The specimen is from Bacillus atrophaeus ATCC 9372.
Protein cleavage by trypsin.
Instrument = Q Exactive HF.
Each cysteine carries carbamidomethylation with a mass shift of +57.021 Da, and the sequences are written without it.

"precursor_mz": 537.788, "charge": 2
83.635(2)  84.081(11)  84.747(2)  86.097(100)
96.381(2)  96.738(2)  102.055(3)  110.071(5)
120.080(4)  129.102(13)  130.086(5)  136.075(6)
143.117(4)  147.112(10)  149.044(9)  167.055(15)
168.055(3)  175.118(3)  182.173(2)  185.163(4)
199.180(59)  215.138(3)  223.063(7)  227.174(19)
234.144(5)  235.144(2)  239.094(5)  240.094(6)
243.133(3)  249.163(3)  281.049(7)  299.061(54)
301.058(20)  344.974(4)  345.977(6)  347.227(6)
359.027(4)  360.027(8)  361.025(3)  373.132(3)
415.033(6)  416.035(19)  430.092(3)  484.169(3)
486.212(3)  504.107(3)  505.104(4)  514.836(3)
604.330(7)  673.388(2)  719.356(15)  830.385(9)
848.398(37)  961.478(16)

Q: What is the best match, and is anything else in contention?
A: ILEDEQLSK, probability 0.99

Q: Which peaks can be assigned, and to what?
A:
imm(K-NH3): 84.081
imm(L/I): 86.097
imm(E): 102.055
y1-H2O: 129.102
y1-NH3: 130.086
y1: 147.112
a2: 199.180
internal LE-CO: 215.138
b2: 227.174
y2: 234.144
internal LE: 243.133
y3: 347.227
internal DEQ: 373.132
y5: 604.330
y6: 719.356
y7-H2O: 830.385
y7: 848.398
y8: 961.478

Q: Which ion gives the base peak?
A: The signal at m/z 86.097 corresponds to imm(L/I), namely the immonium ion of leucine or isoleucine.

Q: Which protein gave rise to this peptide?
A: N-acetyl-alpha-D-glucosaminyl L-malate synthase BshA (BATR1942_09095, A0ABM5LXX0), residues 335 to 343.

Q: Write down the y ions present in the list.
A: y1, y2, y3, y5, y6, y7 and y8.